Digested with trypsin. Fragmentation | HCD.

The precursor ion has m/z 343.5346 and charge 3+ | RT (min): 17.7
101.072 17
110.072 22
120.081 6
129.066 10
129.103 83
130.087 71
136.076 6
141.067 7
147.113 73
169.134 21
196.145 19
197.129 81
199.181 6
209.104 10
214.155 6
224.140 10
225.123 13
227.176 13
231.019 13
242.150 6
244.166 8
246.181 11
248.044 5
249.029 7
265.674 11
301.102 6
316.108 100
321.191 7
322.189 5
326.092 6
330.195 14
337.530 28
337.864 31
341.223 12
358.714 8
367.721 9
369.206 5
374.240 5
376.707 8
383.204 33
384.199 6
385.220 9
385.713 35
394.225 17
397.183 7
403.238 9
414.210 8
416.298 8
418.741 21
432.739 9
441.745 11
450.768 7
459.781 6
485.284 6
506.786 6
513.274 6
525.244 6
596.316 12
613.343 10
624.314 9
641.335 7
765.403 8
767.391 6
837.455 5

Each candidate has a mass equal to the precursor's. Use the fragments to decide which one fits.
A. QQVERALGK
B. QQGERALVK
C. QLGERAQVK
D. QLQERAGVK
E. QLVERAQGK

Answer: D

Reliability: secure
Peaks accounted for: 101.072 = a1, 129.066 = internal AG, 129.103 = y1-H2O, 130.087 = y1-NH3, 147.113 = y1, 214.155 = a2, 224.140 = b2-H2O, 225.123 = b2-NH3, 242.150 = b2, 246.181 = y2, 265.674 = y5++, 321.191 = y6-H2O++, 330.195 = y6++, 337.530 = precursor-H2O+++, 337.864 = precursor-H2O+++ 13C, 374.240 = y4, 383.204 = b7-H2O++, 385.220 = y7-H2O++, 385.713 = y7-NH3++, 394.225 = y7++, 414.210 = internal QER, 432.739 = b8-H2O++, 441.745 = b8++, 450.768 = y8++, 765.403 = b7-H2O